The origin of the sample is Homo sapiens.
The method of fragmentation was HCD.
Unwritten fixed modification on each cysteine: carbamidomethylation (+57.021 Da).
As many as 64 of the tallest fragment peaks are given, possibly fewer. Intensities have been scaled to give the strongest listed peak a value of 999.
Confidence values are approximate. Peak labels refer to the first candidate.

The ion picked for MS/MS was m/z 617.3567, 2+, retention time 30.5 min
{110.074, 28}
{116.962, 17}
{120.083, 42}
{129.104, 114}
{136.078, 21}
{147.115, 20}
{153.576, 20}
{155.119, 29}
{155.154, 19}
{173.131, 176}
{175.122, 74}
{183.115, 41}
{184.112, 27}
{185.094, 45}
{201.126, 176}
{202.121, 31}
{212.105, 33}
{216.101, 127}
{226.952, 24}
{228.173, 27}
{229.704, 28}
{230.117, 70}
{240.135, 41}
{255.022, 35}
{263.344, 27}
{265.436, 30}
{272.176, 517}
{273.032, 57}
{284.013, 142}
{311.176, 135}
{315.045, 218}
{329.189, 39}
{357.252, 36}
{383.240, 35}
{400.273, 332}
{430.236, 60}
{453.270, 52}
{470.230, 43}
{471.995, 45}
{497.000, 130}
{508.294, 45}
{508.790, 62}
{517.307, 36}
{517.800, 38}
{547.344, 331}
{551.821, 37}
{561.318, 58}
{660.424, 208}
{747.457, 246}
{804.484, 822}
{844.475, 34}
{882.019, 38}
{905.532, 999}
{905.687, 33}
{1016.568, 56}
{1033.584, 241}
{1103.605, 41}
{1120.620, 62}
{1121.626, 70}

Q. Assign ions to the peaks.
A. 175.122 = y1, 272.176 = y2, 400.273 = y3, 547.344 = y4, 660.424 = y5, 747.457 = y6, 804.484 = y7, 905.532 = y8, 453.270 = y8++, 1033.584 = y9, 1120.620 = y10, 201.126 = b2, 329.189 = b3, 430.236 = b4, 1016.568 = y9-NH3, 508.294 = y9-H2O++, 508.790 = y9-NH3++, 1103.605 = y10-NH3, 183.115 = b2-H2O, 311.176 = b3-H2O, 470.230 = b5-NH3, 173.131 = a2, 202.121 = internal-QT-CO, 212.105 = internal-QT-H2O, 216.101 = internal-SQ, 230.117 = internal-QT, 120.083 = immonium F, 1121.626 = y10 isotope

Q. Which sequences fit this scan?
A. LSQTGSLFKPR (prob. 99%)